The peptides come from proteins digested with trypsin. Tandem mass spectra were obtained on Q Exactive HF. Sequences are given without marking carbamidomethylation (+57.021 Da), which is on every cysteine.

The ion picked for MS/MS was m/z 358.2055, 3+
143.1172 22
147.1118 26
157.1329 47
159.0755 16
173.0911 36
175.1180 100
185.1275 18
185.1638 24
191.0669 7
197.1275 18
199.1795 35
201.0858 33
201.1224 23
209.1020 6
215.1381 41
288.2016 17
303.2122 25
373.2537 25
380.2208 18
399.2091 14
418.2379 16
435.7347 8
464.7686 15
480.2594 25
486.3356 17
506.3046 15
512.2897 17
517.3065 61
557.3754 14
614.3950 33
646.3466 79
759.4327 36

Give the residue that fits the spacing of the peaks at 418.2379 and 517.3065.
A residue mass of 99.0684, that of valine (V), matches the observed gap of 99.0686.

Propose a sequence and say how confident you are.
* LAEIEVDRK | 99%

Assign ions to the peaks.
646.3466 [y5], 517.3065 [y4], 157.1329 [a2], 759.4327 [y6], 173.0911 [internal AE-CO], 201.0858 [internal AE], 147.1118 [y1], 480.2594 [y8++], 303.2122 [y2], 185.1275 [b2], 380.2208 [y6++], 418.2379 [y3], 435.7347 [y7-H2O++]

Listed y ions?
y1, y2, y3, y4, y5, y6 and y8.

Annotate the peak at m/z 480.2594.
The signal at m/z 480.2594 corresponds to y8++, namely the last 8 residues (AEIEVDRK), charge 2+.

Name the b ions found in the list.
b2.